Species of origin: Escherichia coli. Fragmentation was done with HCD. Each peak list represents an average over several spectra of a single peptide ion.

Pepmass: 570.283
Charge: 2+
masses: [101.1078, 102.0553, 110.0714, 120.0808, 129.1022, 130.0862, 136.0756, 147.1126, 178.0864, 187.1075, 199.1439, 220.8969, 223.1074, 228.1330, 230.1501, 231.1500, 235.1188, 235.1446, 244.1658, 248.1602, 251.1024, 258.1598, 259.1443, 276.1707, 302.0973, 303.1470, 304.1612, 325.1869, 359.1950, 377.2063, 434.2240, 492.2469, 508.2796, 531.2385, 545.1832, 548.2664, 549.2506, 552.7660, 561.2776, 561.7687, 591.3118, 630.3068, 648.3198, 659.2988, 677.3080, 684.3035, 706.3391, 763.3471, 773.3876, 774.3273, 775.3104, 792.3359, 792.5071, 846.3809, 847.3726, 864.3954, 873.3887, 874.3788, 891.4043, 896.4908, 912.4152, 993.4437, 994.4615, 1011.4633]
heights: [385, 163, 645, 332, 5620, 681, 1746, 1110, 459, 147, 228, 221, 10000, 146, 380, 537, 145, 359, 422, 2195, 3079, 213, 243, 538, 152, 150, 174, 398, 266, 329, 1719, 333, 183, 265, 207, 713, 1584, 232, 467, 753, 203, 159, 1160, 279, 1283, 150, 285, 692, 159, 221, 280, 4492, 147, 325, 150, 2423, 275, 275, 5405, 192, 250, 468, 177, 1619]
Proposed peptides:
1. KFTDVN(deam)GETK, 99%
Chemical formula: C49H78N12O19
Bonds covered: 7 of 9
Protein match: DNA-binding protein StpA (stpA, P0ACG1)
Location: 98-107
Order taken from the database: T3-D4, G7-E8
Peak labels: a1 = 101.1078 | imm E = 102.0553 | imm F = 120.0808 | y1-18 = 129.1022 | y1-17 = 130.0862 | y1 = 147.1126 | y2-18 = 230.1501 | y2 = 248.1602 | b2-18 = 258.1598 | b2-17 = 259.1443 | b2 = 276.1707 | N(deam)GE internal = 302.0973 | y3-18 = 359.1950 | y4 = 434.2240 | b4 = 492.2469 | y5-18 = 531.2385 | y5 = 549.2506 | prec-18^2 = 561.2776 | prec-17^2 = 561.7687 | b5 = 591.3118 | y6-18 = 630.3068 | y6 = 648.3198 | b6 = 706.3391 | y8-18 = 846.3809 | y8-17 = 847.3726 | y8 = 864.3954 | b9 = 993.4437 | b9 iso1 = 994.4615 | y9 = 1011.4633